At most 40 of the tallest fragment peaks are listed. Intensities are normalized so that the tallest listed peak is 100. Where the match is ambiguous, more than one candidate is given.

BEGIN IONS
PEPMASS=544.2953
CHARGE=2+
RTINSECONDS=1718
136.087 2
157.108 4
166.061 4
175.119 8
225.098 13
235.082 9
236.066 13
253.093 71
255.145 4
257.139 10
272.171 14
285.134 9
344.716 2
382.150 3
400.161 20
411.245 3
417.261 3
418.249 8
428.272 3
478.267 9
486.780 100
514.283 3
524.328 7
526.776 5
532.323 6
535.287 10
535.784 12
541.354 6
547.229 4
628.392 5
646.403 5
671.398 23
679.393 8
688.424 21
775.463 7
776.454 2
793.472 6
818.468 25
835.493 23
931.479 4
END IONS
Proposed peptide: DHFFIRPR
Assignment confidence: 99%
Modifications: none
Mass error: +3.4 ppm
Explained intensity: 86%
Cleavages seen: 7 of 7
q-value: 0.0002
Species: Saccharomyces cerevisiae
Neutral mass: 1086.576 Da
Ion assignments:
* 175.119 = y1
* 272.171 = y2
* 428.272 = y3
* 541.354 = y4
* 688.424 = y5
* 344.716 = y5++
* 835.493 = y6
* 418.249 = y6++
* 486.780 = y7++
* 253.093 = b2
* 400.161 = b3
* 547.229 = b4
* 157.108 = y1-H2O
* 255.145 = y2-NH3
* 411.245 = y3-NH3
* 524.328 = y4-NH3
* 671.398 = y5-NH3
* 818.468 = y6-NH3
* 478.267 = y7-NH3++
* 235.082 = b2-H2O
* 382.150 = b3-H2O
* 225.098 = a2
* 535.287 = prec-H2O++
* 535.784 = prec-NH3++
* 257.139 = HF-CO internal
* 285.134 = HF internal
* 417.261 = FIR internal

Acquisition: The sample under study is from Saccharomyces cerevisiae. The sample: strain: BY4742 derivative; material: purified oligosaccharyltransferase complex; genotype: OST3 complex only (ost6 deletion, OST3 overexpression, OST4-1D4 tag); extract: tryptic peptides, EndoH deglycosylated. Proteolysis was carried out with trypsin. Instrument: Q Exactive (fragmentation by HCD).